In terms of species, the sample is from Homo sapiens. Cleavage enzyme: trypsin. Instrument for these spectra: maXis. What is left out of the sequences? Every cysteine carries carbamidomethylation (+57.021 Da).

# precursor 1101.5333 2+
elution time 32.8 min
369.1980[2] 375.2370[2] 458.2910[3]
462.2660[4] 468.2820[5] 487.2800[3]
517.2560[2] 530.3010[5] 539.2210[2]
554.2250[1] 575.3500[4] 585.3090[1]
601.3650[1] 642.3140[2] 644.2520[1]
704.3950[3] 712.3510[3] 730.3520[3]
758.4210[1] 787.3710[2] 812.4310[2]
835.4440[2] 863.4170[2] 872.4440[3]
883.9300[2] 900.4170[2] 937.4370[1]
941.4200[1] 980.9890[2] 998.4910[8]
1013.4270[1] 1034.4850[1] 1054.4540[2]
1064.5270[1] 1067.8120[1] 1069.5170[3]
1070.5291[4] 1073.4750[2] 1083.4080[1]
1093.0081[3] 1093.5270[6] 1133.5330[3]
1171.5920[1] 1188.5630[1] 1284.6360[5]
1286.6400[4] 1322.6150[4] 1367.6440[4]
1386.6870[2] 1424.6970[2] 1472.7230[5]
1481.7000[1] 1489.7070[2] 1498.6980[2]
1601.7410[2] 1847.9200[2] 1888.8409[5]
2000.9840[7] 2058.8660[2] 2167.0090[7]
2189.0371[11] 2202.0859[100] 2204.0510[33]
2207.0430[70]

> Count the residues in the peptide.
Residue count: 20.

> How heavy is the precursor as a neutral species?
Taking the proton mass 1.00728 off the m/z and then multiplying by 2 gives 2201.052 Da.

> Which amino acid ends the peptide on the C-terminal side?
Arginine, symbol R.

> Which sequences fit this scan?
VTITADESTNTAYMELSSLR (firm)

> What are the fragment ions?
y3 375.2370
y4 462.2660
b5-H2O 468.2820
y5 575.3500
y6 704.3950
b7-H2O 712.3510
b7 730.3520
y7 835.4440
b9-H2O 900.4170
y8 998.4910
y9 1069.5170
y9 iso1 1070.5291
precursor-NH3++ 1093.0081
b11 1133.5330
y11 1284.6360
b13 1367.6440
y13 1472.7230
b14 1498.6980
y14 1601.7410
y17 1888.8409

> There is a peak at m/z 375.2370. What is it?
Assignment for m/z 375.2370: y3, i.e. the last 3 residues (SLR), charge 1+.